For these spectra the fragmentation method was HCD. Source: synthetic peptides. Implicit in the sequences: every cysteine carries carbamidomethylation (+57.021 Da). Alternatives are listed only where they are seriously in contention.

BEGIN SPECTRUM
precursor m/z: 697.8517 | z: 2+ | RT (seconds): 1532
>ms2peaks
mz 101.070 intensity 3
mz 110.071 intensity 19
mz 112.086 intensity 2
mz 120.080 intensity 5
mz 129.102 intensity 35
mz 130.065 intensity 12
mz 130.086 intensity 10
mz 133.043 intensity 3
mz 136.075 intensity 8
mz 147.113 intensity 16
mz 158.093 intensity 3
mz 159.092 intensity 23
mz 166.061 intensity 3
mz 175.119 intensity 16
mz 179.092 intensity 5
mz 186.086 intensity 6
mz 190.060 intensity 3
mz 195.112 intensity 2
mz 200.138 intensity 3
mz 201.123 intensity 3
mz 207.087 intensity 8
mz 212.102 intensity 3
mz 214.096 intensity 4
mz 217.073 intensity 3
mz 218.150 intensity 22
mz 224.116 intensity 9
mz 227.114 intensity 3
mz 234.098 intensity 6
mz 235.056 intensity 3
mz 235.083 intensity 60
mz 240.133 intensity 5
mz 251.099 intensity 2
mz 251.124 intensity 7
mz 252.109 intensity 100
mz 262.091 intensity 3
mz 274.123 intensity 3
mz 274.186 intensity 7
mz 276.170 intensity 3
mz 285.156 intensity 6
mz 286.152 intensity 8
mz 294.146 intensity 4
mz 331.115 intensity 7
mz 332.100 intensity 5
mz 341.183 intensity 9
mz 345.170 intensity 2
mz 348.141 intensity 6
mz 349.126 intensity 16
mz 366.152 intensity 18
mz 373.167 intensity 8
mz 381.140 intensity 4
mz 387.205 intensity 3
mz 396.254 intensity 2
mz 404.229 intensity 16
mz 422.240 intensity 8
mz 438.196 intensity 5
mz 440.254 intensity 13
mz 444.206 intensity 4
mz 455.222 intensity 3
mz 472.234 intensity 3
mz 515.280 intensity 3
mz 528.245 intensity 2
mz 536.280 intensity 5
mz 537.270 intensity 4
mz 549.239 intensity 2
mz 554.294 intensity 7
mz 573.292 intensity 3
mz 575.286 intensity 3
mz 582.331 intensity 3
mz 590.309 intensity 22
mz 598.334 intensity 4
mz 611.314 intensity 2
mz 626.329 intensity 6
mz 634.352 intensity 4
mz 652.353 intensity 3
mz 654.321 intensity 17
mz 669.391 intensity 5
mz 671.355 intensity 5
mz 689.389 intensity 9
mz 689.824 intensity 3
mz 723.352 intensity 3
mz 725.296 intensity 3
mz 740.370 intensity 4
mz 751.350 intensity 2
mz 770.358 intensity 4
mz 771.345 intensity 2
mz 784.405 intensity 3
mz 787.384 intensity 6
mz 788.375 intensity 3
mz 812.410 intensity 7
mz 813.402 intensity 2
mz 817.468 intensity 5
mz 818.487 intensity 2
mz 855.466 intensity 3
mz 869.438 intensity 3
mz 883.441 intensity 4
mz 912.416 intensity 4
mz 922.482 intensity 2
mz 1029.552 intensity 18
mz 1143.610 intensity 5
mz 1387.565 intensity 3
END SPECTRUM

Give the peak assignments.
| m/z | ion |
|---|---|
| 110.071 | imm(H) |
| 129.102 | y1-H2O |
| 130.086 | y1-NH3 |
| 147.113 | y1 |
| 159.092 | imm(W) |
| 200.138 | y2-H2O |
| 201.123 | y2-NH3 |
| 212.102 | NP internal |
| 218.150 | y2 |
| 224.116 | a2 |
| 234.098 | b2-H2O |
| 235.083 | b2-NH3 |
| 252.109 | b2 |
| 341.183 | PDK internal |
| 345.170 | WW-CO internal |
| 348.141 | b3-H2O |
| 349.126 | b3-NH3 |
| 366.152 | b3 |
| 373.167 | WW internal |
| 387.205 | y3-NH3 |
| 404.229 | y3 |
| 440.254 | PDKV internal |
| 444.206 | WWA internal |
| 455.222 | NPDK internal |
| 472.234 | VWW internal |
| 515.280 | y8++ |
| 590.309 | y4 |
| 626.329 | PDKVW internal |
| 787.384 | b7-H2O |
| 788.375 | b7-NH3 |
| 812.410 | PDKVWW internal |
| 817.468 | y6 |
| 1029.552 | y8 |

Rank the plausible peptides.
NHNPDKVWWAK 0.99

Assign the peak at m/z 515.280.
m/z: 515.280 | Ion: y8++ | Description: the last 8 residues (PDKVWWAK), charge 2+